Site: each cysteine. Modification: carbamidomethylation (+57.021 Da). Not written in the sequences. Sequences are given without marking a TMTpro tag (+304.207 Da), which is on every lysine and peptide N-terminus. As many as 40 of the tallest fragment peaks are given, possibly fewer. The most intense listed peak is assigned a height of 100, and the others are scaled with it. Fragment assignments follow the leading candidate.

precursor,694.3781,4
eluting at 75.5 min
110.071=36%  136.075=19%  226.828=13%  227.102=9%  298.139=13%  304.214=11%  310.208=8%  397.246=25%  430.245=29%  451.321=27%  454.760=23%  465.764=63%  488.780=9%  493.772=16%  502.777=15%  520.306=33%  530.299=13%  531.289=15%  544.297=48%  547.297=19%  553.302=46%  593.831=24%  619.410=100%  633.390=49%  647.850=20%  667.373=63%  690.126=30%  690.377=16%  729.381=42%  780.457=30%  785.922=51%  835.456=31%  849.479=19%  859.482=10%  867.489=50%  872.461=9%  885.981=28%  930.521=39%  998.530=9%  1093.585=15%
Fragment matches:
m/z 667.37: b4
m/z 785.92: y11^2+
m/z 867.49: b6
m/z 544.30: b8-H2O^2+
m/z 553.30: b8^2+
m/z 729.38: y10^2+
m/z 110.07: imm H
m/z 520.31: b3
m/z 835.46: y12^2+
m/z 780.46: b5
m/z 690.13: precursor-NH3^4+
m/z 885.98: y13^2+
m/z 451.32: y1
m/z 397.25: y4^2+
m/z 593.83: b9-H2O^2+
m/z 454.76: y5^2+
m/z 647.85: y9^2+
m/z 849.48: b6-H2O
m/z 136.08: imm Y
m/z 690.38: precursor-NH3^4+ isotope
m/z 493.77: b7-H2O^2+
m/z 502.78: b7^2+
m/z 304.21: y2^2+
Proposed sequence: SGAFISHTVLYTLGDDADRK
Confidence in the match: near certain, 99%
Elemental formula: C111[13C]14H198N28[15N]4O38
Monoisotopic mass: 2773.4896 Da
Precursor error: -2.3 ppm
Share of listed intensity explained: 63%
Bonds covered: 13 of 19
Source protein: S1 motif domain-containing protein (Bd0954, Q6MPA5)
Precursor neutral mass: 2773.483 Da
Likely interfering peptide: ASGLPEAYVASLPAK [z=3] - y3 619.41, b4 633.39, b6 859.48, b7 930.52, b8 1093.59

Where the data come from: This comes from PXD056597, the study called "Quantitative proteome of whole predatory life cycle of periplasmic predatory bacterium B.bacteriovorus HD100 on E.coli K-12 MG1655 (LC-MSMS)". Sample origin: Bdellovibrio bacteriovorus HD100. Sample conditions: strain: HD100 and K-12 MG1655; material: cell pellet; genotype: wild type; medium: Ca/HEPES buffer. Digestion was done with trypsin. Acquisition was done on Orbitrap Fusion Lumos.